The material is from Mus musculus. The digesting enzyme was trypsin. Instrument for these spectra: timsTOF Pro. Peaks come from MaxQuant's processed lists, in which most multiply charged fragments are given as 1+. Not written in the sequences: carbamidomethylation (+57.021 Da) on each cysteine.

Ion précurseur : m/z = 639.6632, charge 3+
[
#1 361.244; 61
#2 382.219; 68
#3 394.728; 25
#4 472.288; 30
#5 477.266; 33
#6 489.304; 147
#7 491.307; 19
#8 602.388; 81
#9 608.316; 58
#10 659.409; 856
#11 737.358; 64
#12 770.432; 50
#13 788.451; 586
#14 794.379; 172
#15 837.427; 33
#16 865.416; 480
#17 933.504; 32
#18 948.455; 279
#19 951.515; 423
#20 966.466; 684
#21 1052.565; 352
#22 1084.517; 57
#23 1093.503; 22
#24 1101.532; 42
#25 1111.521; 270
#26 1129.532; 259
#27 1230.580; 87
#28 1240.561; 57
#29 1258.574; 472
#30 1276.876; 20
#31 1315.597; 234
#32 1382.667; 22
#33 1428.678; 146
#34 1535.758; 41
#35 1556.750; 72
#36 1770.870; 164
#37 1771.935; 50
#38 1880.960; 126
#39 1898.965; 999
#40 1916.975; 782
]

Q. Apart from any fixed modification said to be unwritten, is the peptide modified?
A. Yes: hydroxyisobutyrylation on K15.

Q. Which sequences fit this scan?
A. RPQPEEGATYEGIQK(+86.04)K - 0.90

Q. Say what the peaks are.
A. {"361.244": "y(2)", "489.304": "y(3)", "602.388": "y(4)", "659.409": "y(5)", "788.451": "y(6)", "394.728": "y(6)^2+", "951.515": "y(7)", "1052.565": "y(8)", "1535.758": "y(13)", "382.219": "b(3)", "608.316": "b(5)", "737.358": "b(6)", "794.379": "b(7)", "865.416": "b(8)", "966.466": "b(9)", "1129.532": "b(10)", "1258.574": "b(11)", "1315.597": "b(12)", "1428.678": "b(13)", "1556.750": "b(14)", "1770.870": "b(15)", "933.504": "y(7)-18", "948.455": "b(9)-18", "1111.521": "b(10)-18", "1240.561": "b(11)-18", "837.427": "a(8)", "1101.532": "a(10)", "1230.580": "a(11)", "1916.975": "precursor"}

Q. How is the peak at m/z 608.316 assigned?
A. m/z 608.316 represents b(5), namely the first 5 residues (RPQPE), charge 1+.

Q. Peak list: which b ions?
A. b3, b5, b6, b7, b8, b9, b10, b11, b12, b13, b14 and b15.